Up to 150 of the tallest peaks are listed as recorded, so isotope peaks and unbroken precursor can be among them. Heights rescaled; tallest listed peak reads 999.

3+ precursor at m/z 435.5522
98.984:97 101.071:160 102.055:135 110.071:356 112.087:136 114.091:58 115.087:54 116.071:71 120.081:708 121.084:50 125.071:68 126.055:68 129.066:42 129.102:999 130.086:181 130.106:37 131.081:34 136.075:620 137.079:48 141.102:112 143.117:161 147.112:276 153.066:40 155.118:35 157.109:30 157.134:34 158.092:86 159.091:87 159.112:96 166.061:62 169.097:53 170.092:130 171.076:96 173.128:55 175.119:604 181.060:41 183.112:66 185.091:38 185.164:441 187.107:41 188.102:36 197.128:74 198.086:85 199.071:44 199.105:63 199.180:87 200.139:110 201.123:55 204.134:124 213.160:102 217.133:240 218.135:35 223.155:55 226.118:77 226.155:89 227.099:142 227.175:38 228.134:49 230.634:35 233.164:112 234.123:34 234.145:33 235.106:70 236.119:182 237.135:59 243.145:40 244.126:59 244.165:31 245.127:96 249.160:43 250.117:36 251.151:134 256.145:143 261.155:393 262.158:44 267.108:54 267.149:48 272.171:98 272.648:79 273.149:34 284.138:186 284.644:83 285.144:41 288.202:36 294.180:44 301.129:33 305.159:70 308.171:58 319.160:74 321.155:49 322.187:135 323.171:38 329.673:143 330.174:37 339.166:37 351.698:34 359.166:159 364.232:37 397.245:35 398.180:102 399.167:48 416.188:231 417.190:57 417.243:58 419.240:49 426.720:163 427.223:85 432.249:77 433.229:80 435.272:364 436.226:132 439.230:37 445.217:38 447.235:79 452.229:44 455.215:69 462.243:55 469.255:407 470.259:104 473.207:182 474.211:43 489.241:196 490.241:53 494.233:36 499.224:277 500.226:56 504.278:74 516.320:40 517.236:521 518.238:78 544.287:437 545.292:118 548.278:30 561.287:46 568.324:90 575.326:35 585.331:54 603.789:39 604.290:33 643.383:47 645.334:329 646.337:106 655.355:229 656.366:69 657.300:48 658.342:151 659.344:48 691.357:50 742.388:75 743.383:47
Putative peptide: RSDGTPFPWNK (99%)
PTMs: none | Formula: C59H85N17O17 | Calculated monoisotopic mass: 1303.6309 Da | Measured neutral mass: 1303.635 Da
Peak assignments: 112.087 immonium R-NH3 | 120.081 immonium F | 121.084 immonium F isotope | 129.102 y_1-H2O | 130.086 y_1-NH3 | 130.106 y_1-H2O isotope | 131.081 y_2 2+ | 147.112 y_1 | 159.091 immonium W | 243.145 y_2-H2O | 244.126 y_2-NH3 | 250.117 b_5-H2O 2+ | 261.155 y_2 | 262.158 y_2 isotope | 272.648 y_4 2+ | 273.149 y_4 2+ isotope | 359.166 b_3 | 398.180 b_4-H2O | 416.188 b_4 | 417.190 b_4 isotope | 447.235 y_3 | 489.241 a_5 | 490.241 a_5 isotope | 499.224 b_5-H2O | 500.226 b_5-H2O isotope | 517.236 b_5 | 518.238 b_5 isotope | 544.287 y_4 | 545.292 y_4 isotope | 691.357 y_5
Likely interfering peptide: VHAPGLNLSGVGGK, 3+, precursor 435.91. Ions: 204.134 y_2 | 237.135 b_2 | 308.171 b_3 | 417.243 y_5 | 462.243 b_5 | 504.278 y_6 | 575.326 b_6

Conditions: The sample analysed here came from Homo sapiens. The protease here was trypsin. Precursors were fragmented using HCD; instrument: Q Exactive.